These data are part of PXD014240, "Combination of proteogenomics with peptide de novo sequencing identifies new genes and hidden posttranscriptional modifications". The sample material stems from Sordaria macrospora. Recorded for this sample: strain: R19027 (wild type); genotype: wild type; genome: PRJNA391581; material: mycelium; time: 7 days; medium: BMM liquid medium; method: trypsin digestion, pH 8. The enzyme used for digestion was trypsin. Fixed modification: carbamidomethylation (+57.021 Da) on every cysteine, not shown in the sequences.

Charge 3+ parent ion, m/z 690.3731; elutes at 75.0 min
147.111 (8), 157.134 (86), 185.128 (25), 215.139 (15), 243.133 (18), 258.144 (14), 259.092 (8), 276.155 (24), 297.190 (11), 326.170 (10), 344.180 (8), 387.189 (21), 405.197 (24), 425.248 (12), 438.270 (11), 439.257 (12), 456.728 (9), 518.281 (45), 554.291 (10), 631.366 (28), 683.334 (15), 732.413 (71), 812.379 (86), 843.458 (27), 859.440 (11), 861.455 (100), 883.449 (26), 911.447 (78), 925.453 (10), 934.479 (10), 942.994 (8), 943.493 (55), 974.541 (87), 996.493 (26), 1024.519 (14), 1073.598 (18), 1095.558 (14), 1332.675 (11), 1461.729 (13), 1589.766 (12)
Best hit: ALPAKQEEEVLETLLEEK, probability 99%
Modifications: none
Monoisotopic mass: 2068.0940 Da
Mass error: +1.7 ppm
Explained intensity: 66%
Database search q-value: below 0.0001
Protein's organism: Sordaria macrospora
Stretches of unproven order: A1-L2, P3-E9
Annotation: 147.11 is y1, 276.16 is y2, 405.20 is y3, 518.28 is y4, 631.37 is y5, 732.41 is y6, 861.46 is y7, 974.54 is y8, 1073.60 is y9, 942.99 is y16^2, 185.13 is b2, 996.49 is b9, 1095.56 is b10, 258.14 is y2-18, 387.19 is y3-18, 934.48 is y16-17^2, 157.13 is a2, 215.14 is TL internal, 243.13 is LE internal, 259.09 is EE internal, 297.19 is PAK internal, 326.17 is LET-18 internal, 344.18 is LET internal, 425.25 is PAKQ internal, 554.29 is PAKQE internal, 683.33 is PAKQEE internal